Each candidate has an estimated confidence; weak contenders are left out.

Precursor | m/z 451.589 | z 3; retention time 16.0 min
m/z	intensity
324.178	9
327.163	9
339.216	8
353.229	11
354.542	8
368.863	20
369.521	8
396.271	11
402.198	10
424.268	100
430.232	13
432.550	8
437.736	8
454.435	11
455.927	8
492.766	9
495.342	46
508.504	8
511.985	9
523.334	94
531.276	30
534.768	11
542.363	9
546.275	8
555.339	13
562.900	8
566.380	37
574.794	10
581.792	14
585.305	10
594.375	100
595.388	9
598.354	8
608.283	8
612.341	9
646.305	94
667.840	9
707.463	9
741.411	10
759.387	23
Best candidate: RPVAVALDTKGPE
Probability: 99%
Alternatives: none in contention
Mods: none | Elemental formula: C59H101N17O19 | Theoretical neutral mass: 1351.7460 Da | Matched intensity: 69% | Taxon: Mus musculus | Neutral mass: 1351.745 Da | Order not fixed by the main ion series: R1-V3, K10-E13
Explained peaks:
353.229  b3
396.271  a4
402.198  internal DTKG
424.268  b4
430.232  y4
495.342  a5
523.334  b5
531.276  y5
566.380  a6
594.375  b6
646.305  y6
707.463  b7
759.387  y7

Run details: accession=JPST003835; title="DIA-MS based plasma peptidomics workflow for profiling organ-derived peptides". Source organism: Mus musculus. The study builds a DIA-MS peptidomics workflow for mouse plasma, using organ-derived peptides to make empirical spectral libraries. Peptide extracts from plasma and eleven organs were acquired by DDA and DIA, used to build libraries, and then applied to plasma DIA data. The peptides were measured without protease digestion. The instrument was timsTOF HT.